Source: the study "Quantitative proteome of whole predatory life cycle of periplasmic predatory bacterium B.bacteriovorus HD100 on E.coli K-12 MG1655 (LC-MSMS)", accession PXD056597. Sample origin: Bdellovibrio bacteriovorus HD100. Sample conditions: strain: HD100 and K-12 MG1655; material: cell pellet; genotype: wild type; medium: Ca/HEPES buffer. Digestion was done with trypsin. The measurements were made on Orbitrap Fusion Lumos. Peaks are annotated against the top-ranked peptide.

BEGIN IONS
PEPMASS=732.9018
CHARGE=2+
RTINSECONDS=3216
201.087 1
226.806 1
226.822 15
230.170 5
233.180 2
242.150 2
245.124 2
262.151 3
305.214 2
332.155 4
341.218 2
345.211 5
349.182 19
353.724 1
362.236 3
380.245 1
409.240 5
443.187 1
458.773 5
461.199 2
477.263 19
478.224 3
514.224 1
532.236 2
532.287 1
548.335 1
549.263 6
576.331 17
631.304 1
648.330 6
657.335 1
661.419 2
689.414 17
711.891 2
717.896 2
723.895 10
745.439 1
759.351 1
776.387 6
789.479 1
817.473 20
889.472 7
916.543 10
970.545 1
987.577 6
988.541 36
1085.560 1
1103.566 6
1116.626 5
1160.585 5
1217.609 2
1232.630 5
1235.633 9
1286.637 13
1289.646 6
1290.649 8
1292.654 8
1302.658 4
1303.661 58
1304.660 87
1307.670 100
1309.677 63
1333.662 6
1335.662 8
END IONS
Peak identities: 262.151 (y2), 349.182 (y3), 478.224 (y4), 549.263 (y5), 648.330 (y6), 776.387 (y7), 889.472 (y8), 988.541 (y9), 1103.566 (y10), 362.236 (b1), 477.263 (b2), 576.331 (b3), 689.414 (b4), 817.473 (b5), 916.543 (b6), 987.577 (b7), 1116.626 (b8), 245.124 (y2-17), 332.155 (y3-17), 461.199 (y4-17), 532.236 (y5-17), 631.304 (y6-17), 1085.560 (y10-18), 970.545 (b7-17), 548.335 (a3), 661.419 (a4), 789.479 (a5), 723.895 (precursor-18^2+), 341.218 (VIQ internal), 305.214 (tag ion)
Putative IDs: {"(+304.21)-GDVIQVAESSR": 0.99}
Modifications: a TMTpro tag on the N-terminus
Chemical formula: C55[13C]7H106N16[15N]2O22
Cleavages seen: 9 of 10
Neutral mass: 1463.789 Da
Order taken from the database: S10-R11